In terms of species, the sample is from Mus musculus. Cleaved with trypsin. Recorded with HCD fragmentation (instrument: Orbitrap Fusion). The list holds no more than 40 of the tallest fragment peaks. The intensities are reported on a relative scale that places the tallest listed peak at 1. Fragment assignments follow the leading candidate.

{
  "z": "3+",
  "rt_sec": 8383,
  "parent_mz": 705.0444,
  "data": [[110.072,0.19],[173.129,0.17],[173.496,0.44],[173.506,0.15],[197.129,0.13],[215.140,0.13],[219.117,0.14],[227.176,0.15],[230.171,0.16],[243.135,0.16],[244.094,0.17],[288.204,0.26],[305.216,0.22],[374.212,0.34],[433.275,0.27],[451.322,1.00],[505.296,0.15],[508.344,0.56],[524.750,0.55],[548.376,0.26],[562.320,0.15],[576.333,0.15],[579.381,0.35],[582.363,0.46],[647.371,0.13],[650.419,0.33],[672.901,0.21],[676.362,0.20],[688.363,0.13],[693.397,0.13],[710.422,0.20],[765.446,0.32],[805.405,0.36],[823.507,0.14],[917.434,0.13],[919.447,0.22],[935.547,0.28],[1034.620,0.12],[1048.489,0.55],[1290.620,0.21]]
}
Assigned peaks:
* 305.216 = whole tag
* 433.275 = b1
* 451.322 = y1
* 562.320 = b2
* 582.363 = y2
* 676.362 = b3
* 693.397 = y3-NH3
* 710.422 = y3
* 805.405 = b4
* 823.507 = y4
* 919.447 = b5
* 1048.489 = b6
* 1290.620 = b8
Interpretation: [TMTpro]-QENENELELQMK[TMTpro]
Match confidence: firm
Modifications: a TMTpro tag on the N-terminus and a TMTpro tag on K12 | Calculated monoisotopic mass: 2112.1018 Da | Bond coverage: 10 of 11 | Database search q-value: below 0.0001 | From protein: WD repeat-containing protein 75 (Wdr75, Q3U821) | Neutral mass: 2112.111 Da